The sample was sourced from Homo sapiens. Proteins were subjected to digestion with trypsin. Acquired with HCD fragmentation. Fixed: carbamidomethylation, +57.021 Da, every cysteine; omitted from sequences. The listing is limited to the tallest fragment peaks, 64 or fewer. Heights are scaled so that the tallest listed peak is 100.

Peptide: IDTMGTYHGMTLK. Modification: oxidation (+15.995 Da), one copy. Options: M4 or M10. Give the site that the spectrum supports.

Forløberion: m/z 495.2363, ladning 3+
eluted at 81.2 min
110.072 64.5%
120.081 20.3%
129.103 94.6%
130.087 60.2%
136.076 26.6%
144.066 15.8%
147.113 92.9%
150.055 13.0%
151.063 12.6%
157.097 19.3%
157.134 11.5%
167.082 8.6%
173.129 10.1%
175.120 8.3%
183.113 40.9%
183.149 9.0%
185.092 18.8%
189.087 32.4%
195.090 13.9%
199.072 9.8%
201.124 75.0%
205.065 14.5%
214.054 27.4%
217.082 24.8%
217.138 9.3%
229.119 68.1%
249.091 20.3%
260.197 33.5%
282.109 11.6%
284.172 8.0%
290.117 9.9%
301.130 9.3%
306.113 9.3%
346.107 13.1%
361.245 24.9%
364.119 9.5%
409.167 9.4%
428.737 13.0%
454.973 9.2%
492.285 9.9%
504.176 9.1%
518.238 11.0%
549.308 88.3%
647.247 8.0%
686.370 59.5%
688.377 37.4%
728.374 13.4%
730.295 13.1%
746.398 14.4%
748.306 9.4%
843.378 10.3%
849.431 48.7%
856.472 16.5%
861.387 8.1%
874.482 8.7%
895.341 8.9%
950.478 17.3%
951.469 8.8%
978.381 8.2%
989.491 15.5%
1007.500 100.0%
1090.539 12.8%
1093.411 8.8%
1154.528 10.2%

Localized to M4: IDTM(+15.99)GTYHGMTLK. Judged by y5+ at 549.308, y6+ at 686.370 and y9+ at 1007.500, the fit is to M4 and not to M10.

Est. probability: 0.99
Assignments: immonium H 110.072, y1-H2O+ 129.103, y1-NH3+ 130.087, immonium Y 136.076, y1+ 147.113, internal DT-CO 189.087, internal HG 195.090, internal DT-H2O 199.072, a2+ 201.124, internal M(+15.99)G 205.065, internal DT 217.082, b2+ 229.119, internal TM(+15.99) 249.091, y2+ 260.197, internal GMT 290.117, internal YH 301.130, internal TM(+15.99)G 306.113, internal DTM(+15.99)-H2O 346.107, y3+ 361.245, internal DTM(+15.99) 364.119, y4+ 492.285, y5+ 549.308, y6+ 686.370, y7+ 849.431, y8+ 950.478, y9-H2O+ 989.491, y9+ 1007.500, y10-CH4SO+ 1090.539, y10+ 1154.528